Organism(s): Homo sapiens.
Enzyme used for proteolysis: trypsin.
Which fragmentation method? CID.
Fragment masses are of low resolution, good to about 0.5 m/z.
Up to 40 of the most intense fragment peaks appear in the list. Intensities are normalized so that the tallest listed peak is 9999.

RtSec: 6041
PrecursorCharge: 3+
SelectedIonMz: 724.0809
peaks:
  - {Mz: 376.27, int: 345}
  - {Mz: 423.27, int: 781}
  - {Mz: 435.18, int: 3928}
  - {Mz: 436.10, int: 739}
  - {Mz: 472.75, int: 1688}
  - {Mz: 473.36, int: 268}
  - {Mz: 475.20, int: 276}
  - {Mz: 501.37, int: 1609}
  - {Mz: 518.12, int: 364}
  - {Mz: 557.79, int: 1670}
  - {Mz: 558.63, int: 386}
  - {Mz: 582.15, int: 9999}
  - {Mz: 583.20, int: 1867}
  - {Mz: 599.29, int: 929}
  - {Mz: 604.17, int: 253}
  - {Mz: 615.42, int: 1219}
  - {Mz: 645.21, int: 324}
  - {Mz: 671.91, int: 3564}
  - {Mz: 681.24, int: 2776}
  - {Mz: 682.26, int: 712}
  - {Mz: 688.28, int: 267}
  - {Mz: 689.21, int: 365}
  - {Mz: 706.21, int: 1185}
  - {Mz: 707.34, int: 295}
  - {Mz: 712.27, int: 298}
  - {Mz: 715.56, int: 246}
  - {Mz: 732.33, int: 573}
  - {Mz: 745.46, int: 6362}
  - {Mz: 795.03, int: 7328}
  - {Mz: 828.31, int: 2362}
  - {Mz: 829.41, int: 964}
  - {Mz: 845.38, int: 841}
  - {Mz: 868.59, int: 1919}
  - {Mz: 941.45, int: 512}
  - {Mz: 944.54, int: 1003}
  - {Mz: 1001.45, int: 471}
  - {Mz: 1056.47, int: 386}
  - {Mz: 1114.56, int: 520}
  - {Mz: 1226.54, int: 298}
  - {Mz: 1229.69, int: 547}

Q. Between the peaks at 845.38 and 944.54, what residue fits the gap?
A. The gap is 99.16, which matches valine (V), residue mass 99.07.

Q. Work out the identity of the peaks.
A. 435.18 = y3, 582.15 = y4, 681.24 = y5, 828.31 = y6, 941.45 = y7, 1056.47 = y8, 1226.54 = y10, 604.17 = b3, 732.33 = b4, 845.38 = b5, 944.54 = b6, 472.75 = b6²⁺, 1001.45 = b7, 501.37 = b7²⁺, 1114.56 = b8, 557.79 = b8²⁺, 1229.69 = b9, 615.42 = b9²⁺, 671.91 = b10²⁺, 745.46 = b11²⁺, 795.03 = b12²⁺, 868.59 = b13²⁺, 436.10 = y3+i, 583.20 = y4+i, 682.26 = y5+i, 829.41 = y6+i

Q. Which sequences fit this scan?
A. (tmt)-NIFQLVGLDLFVFPYR, 0.99

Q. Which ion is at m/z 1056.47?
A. m/z 1056.47 is due to y8, that is, the last 8 residues (DLFVFPYR), charge 1+.

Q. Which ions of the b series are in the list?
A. b3, b4, b5, b6, b7, b8, b9, b10, b11, b12 and b13.